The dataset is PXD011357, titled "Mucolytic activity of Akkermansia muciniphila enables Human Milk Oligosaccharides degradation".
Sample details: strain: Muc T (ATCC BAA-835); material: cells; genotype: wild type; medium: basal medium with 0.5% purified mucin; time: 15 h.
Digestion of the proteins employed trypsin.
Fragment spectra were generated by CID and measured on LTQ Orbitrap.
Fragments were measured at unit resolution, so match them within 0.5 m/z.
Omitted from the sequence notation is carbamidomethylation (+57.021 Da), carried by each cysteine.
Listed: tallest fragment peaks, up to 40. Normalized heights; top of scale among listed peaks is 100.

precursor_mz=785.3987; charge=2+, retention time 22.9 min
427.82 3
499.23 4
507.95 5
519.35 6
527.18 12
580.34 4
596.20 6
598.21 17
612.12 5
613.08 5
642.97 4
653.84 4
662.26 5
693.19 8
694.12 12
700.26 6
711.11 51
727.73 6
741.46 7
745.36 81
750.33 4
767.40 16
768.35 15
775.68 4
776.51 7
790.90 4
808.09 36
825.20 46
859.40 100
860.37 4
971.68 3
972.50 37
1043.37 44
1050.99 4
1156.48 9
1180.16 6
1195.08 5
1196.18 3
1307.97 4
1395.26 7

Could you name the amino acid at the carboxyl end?
R, arginine.

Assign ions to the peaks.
{"a5": 499.23, "y4": 519.35, "b5": 527.18, "b6-H2O": 580.34, "b6": 598.21, "y11++": 642.97, "b7-H2O": 693.19, "b7-NH3": 694.12, "y12++": 700.26, "b7": 711.11, "y6": 745.36, "precursor-H2O++": 776.51, "b8": 825.20, "y7": 859.40, "y7 13C": 860.37, "y8": 972.50, "y9": 1043.37, "y10": 1156.48}

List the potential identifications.
VADQLALNPEEQSR
Probability: 99%

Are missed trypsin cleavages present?
No, none.